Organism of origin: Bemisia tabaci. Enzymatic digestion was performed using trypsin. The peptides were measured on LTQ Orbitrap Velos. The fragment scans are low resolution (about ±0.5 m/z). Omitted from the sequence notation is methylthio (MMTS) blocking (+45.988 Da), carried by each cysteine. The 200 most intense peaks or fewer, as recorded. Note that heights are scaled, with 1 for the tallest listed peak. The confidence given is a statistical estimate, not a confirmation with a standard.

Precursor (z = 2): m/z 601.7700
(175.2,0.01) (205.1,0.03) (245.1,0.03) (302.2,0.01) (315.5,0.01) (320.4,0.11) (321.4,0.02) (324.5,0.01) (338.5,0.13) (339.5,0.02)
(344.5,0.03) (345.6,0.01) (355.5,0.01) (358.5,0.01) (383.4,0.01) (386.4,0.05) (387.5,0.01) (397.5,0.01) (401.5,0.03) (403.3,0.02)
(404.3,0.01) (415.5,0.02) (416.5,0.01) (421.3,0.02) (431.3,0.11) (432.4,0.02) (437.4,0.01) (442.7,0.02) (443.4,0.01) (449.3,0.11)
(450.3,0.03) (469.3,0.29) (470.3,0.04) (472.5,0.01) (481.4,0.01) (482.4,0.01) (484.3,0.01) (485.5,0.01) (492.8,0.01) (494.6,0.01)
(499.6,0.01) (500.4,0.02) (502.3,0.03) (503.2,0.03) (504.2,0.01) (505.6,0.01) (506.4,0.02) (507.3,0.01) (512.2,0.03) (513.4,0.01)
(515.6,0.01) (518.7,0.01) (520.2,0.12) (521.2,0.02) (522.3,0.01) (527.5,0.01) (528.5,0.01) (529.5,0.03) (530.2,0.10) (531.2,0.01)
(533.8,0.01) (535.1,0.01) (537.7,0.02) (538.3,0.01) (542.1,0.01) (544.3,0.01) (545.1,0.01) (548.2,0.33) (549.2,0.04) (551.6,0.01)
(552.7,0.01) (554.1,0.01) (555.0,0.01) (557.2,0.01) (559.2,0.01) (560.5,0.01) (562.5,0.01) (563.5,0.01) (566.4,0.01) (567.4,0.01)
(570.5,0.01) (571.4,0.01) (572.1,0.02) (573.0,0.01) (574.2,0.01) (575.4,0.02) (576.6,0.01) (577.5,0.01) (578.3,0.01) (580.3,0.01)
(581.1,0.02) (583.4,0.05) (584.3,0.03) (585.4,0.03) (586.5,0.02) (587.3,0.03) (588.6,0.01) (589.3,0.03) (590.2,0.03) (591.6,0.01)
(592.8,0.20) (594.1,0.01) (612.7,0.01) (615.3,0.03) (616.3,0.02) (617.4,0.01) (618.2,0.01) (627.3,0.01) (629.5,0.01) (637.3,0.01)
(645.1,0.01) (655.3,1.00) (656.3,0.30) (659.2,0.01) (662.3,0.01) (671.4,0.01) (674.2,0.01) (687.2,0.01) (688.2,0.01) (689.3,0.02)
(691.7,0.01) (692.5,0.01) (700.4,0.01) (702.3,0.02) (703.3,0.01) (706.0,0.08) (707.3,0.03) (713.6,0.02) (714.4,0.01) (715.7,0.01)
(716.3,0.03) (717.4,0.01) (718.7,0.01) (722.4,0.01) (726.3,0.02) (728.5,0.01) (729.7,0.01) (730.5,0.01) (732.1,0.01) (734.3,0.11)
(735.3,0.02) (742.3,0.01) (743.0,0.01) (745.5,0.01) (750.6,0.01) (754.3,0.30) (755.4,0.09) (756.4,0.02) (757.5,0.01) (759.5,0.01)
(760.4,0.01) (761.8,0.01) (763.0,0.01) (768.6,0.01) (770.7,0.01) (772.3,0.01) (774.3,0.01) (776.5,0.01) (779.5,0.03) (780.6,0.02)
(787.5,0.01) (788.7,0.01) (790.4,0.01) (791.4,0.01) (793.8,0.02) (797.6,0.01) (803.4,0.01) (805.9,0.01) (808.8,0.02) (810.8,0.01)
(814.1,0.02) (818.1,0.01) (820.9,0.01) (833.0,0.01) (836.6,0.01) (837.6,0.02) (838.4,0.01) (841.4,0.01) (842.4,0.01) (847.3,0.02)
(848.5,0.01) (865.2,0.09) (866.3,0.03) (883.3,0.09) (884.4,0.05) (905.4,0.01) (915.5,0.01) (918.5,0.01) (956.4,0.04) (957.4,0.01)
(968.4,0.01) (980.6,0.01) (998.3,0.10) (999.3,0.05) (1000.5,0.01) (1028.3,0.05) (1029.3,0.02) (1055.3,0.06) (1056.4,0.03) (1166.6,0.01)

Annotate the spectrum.
y3 469.3, y4 655.3, y5 754.3, y6 883.3, y7 998.3, b2 205.1, b4 449.3, b5 548.2, b6 734.3, b7 865.2, b8 1028.3, b4-H2O 431.3, b5-H2O 530.2, b6-H2O 716.3, b7-H2O 847.3, a5 520.2, precursor-H2O^2 592.8, b4-H2O M+1 432.4, b4 M+1 450.3, y3 M+1 470.3, b5-H2O M+1 531.2, b5 M+1 549.2, y4 M+1 656.3, b6-H2O M+1 717.4, b6 M+1 735.3, y5 M+1 755.4, b7-H2O M+1 848.5, y6 M+1 884.4, y7 M+1 999.3, b8 M+1 1029.3

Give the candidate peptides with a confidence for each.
{"FGDEVWMYR": "99%"}